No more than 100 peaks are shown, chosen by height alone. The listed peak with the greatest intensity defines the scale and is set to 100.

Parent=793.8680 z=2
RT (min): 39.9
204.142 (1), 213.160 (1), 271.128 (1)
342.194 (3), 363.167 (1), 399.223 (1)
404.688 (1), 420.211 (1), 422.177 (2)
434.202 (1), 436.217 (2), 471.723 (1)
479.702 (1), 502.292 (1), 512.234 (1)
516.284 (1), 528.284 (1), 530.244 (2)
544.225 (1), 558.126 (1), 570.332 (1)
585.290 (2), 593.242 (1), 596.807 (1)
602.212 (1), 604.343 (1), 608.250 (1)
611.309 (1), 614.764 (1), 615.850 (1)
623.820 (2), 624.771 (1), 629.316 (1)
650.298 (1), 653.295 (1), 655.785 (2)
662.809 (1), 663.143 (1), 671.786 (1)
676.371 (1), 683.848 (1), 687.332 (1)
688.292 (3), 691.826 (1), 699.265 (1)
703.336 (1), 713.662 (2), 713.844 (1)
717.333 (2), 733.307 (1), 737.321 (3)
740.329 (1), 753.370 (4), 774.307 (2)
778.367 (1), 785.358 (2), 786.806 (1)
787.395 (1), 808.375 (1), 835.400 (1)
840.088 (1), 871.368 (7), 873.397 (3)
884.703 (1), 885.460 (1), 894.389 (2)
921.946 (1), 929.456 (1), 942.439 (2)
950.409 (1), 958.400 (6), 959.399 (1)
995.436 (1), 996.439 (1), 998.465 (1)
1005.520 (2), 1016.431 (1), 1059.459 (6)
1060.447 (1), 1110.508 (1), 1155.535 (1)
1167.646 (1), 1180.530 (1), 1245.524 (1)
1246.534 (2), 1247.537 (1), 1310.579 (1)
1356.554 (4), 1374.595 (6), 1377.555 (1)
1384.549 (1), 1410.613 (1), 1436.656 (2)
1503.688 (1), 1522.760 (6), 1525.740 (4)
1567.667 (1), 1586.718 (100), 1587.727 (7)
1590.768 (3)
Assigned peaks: [(1586.718, "prec"), (871.368, "y7"), (1587.727, "prec iso1"), (958.400, "y8"), (1374.595, "y11"), (1059.459, "y9"), (1356.554, "y11-H2O"), (737.321, "y12^2"), (342.194, "b3"), (785.358, "prec-NH3^2"), (774.307, "y6"), (1245.524, "y10"), (629.316, "b5"), (528.284, "b4"), (653.295, "y5-CH4SO"), (614.764, "y10-NH3^2"), (479.702, "y8^2"), (213.160, "b2"), (959.399, "y8 iso1"), (611.309, "b5-H2O")]
First choice: LVEWTSPGHM(ox)EER (confidence 0.99)
Modified residues: oxidation on M10 | Elemental formula: C68H103N19O23S | Theoretical neutral mass: 1585.7195 Da | Precursor error: +1.2 ppm | Cleavages seen: 7 of 12 | From protein: Serpin B13 (SERPINB13, Q9UIV8) | Position in protein: 267-279 | Species: Homo sapiens | Order not fixed by the main ion series: G8-R13

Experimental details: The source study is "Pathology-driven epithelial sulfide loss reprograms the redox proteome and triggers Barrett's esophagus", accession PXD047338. Sample species: Homo sapiens. Sample details: material: esophageal biopsy. Protease used: trypsin. The instrument used was timsTOF Pro 2.